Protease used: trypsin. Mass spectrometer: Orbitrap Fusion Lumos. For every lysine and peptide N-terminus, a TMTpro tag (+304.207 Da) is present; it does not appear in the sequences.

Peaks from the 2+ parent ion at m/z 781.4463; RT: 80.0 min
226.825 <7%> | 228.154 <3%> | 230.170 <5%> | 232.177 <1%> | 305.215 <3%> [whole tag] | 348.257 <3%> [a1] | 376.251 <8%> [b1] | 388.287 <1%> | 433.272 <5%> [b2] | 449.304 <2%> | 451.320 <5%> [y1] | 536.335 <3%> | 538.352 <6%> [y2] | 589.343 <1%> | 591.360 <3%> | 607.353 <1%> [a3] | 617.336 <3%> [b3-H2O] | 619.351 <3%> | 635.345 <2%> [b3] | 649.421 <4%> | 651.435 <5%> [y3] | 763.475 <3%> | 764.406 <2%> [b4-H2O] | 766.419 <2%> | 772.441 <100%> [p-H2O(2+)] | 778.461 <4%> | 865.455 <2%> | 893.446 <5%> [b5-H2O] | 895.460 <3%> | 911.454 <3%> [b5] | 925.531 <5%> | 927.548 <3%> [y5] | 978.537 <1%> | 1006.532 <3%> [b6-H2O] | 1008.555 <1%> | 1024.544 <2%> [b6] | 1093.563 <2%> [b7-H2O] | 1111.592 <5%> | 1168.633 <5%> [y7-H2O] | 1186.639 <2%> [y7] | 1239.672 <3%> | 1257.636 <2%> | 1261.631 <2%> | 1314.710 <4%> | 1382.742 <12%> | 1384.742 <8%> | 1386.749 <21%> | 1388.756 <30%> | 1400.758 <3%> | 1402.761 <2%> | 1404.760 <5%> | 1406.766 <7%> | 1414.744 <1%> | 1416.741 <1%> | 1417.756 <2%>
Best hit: AGW[Oxidation]FELSK
Posterior probability: 70%
Precursor neutral mass: 1560.878 Da